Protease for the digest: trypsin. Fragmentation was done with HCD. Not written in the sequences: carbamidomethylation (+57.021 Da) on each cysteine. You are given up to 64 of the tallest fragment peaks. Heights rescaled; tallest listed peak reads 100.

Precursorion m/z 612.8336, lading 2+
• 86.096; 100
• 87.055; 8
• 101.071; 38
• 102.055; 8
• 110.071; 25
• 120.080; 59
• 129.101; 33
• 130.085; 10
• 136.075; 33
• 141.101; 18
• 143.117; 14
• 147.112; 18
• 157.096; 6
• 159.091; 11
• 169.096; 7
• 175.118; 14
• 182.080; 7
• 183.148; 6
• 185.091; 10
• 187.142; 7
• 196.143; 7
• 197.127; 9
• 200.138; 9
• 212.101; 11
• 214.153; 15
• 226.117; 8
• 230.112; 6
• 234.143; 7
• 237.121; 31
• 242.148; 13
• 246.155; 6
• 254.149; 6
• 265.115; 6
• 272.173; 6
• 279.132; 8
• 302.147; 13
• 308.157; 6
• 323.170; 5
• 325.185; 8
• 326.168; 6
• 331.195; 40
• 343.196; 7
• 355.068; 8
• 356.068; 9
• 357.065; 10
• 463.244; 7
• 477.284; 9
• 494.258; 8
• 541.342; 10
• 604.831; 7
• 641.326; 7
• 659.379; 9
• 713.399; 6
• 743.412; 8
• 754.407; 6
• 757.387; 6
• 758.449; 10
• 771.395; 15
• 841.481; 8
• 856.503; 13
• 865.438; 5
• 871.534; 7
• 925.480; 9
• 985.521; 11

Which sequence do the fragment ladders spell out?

The precursor at m/z 612.8336 with charge 2+ has a neutral mass of 1223.653 Da.

y-ion ladder, read starting at the C-terminus, from H2O plus a proton (19.018):
y1 147.112: +128.094 = K
y2 234.143: +87.031 = S
y3 331.195: +97.052 = P
y4 494.258: +163.063 = Y
y5 641.326: +147.068 = F
y6 754.407: +113.081 = L/I
MH+ minus the last y ion: 470.25 = a stretch of undetermined residues

We read the b series from the N-terminus, starting from a proton (1.007):
b2 230.112: +229.105 = a mass that would fit Q + T
b3 343.196: +113.084 = L/I

The complement of y 754.407 lies 128.06 from b 343.196: Q

Together the steps give (229.105 Da)LQLFYPSK, with each open stretch written as its mass. L stands for leucine or isoleucine, which have the same mass.

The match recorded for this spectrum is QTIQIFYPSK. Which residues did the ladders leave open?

QT weighs 229.106, for the gap of 229.105.
Total: 1223.655 Da calculated, 1223.653 Da from the precursor.

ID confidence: 0.99
Labelled peaks:
y1	147.112
y2	234.143
y3	331.195
y4	494.258
y5	641.326
y6	754.407
b2	230.112
b3	343.196
y1-18	129.101
y1-17	130.085
y7-17	865.438
b2-18	212.101
b3-18	325.185
b3-17	326.168
b6-18	713.399
a1	101.071
PS-28 internal	157.096
PS internal	185.091
IQ-28 internal	214.153
IQ internal	242.148
imm. L/I	86.096
imm. F	120.080
imm. Y	136.075